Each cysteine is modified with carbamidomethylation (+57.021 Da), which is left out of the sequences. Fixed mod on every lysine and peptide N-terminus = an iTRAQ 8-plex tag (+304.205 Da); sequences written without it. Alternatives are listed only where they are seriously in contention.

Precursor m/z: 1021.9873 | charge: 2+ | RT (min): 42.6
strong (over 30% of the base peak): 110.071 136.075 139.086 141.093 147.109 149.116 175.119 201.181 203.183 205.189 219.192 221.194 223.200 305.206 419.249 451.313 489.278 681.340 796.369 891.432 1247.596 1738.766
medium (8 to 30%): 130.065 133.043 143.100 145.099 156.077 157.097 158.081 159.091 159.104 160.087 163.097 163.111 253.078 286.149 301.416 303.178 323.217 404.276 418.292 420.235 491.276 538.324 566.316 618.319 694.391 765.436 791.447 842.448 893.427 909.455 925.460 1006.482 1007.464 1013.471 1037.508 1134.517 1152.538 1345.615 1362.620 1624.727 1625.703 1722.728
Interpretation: NFDDIQDSWESVQR
Probability correct: 0.99
Close rivals: none
Formula: C81[13C]7H131N24[15N]O31
Calculated mass: 2041.9648 Da
Precursor mass error: -2.3 ppm
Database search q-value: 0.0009
Protein: Alpha-galactosidase (C7M84_017177, A0A423SKV4)
Residues: 218-231
Protein's organism: Penaeus vannamei
Precursor neutral mass: 2041.960 Da
Residues whose order the peaks leave open: S8-W9, S11-V12
Peak assignments: 159.091 is immonium W, 175.119 is y1, 286.149 is y2-NH3, 303.178 is y2, 419.249 is b1, 489.278 is y4, 538.324 is a2, 566.316 is b2, 618.319 is y5, 681.340 is b3, 796.369 is b4, 891.432 is y7, 909.455 is b5, 1013.471 is precursor-NH3++, 1037.508 is b6, 1134.517 is y9, 1152.538 is b7, 1247.596 is y10, 1345.615 is y11-NH3, 1362.620 is y11, 1624.727 is y13

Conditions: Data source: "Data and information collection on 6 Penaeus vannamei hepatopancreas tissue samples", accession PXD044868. Origin (species): Penaeus vannamei. Recorded for this sample: material: hepatopancreas; treatment: white spot syndrome virus infection; time: 12 h post infection. Protein cleavage by trypsin. Acquisition instrument: Q Exactive HF.